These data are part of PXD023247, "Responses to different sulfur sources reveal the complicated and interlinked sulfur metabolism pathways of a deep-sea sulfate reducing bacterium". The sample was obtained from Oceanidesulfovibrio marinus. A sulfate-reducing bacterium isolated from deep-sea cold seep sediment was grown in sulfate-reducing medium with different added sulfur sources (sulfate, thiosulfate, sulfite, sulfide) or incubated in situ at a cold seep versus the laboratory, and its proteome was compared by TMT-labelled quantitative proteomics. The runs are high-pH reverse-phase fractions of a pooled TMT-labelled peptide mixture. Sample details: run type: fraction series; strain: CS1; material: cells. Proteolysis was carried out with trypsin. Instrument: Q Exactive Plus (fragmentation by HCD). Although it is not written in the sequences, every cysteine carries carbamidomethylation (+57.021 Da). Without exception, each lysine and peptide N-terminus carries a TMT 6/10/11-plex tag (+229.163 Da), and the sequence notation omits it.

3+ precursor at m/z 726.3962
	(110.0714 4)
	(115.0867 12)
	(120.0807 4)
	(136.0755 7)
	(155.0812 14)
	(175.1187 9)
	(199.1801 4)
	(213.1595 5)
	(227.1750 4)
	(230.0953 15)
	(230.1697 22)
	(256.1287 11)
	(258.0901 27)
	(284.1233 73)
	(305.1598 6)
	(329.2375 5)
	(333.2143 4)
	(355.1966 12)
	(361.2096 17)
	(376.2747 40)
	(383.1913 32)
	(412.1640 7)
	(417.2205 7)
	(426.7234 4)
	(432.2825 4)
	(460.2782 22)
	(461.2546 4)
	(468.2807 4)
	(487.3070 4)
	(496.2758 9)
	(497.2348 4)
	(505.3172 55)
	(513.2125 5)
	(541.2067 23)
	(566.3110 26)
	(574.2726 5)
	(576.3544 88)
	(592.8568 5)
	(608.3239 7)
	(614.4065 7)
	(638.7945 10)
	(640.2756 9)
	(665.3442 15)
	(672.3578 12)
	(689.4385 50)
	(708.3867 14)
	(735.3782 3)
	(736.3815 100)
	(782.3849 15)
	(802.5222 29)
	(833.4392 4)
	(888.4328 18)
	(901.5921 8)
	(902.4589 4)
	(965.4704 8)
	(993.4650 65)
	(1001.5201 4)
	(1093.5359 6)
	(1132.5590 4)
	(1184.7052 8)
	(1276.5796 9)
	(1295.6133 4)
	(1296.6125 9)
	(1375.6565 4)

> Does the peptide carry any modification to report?
Nope.

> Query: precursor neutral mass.
Evaluating 3 × (m/z − 1.00728) gives 2176.167 Da.

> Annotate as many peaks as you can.
376.2747 is y1 +K; 505.3172 is y2 +E; 576.3544 is y3 +A; 689.4385 is y4 +L; 802.5222 is y5 +L; 901.5921 is y6 +V; 1184.7052 is y9 +PGE; 592.8568 is y9++; 461.2546 is b3 +GSS; 608.3239 is b4 +F; 665.3442 is b5 +G; 736.3815 is b6 +A; 833.4392 is b7 +P; 993.4650 is b8 +C; 1276.5796 is b11 +PGE; 1375.6565 is b12 +V; 487.3070 is y2-H2O; 708.3867 is a6; 965.4704 is a8; 155.0812 is internal PG; 199.1801 is internal LL-CO; 213.1595 is internal VL; 227.1750 is internal LL; 230.0953 is internal PC-CO; 258.0901 is internal PC; 284.1233 is internal PGE; 383.1913 is internal PGEV; 412.1640 is internal PCPG; 496.2758 is internal PGEVL; 541.2067 is internal PCPGE; 640.2756 is internal PCPGEV; 120.0807 is imm(F); 230.1697 is intact tag

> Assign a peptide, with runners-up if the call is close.
GSSFGAPCPGEVLLAEK
P(correct): 99%

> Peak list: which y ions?
y1, y2, y3, y4, y5, y6 and y9.

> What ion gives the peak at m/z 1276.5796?
m/z 1276.5796 represents b11, namely the first 11 residues (GSSFGAPCPGE), charge 1+.

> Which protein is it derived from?
Glutamate-1-semialdehyde 2,1-aminomutase (hemL, A0A6P1ZE28), residues 82 to 98.

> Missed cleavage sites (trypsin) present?
None.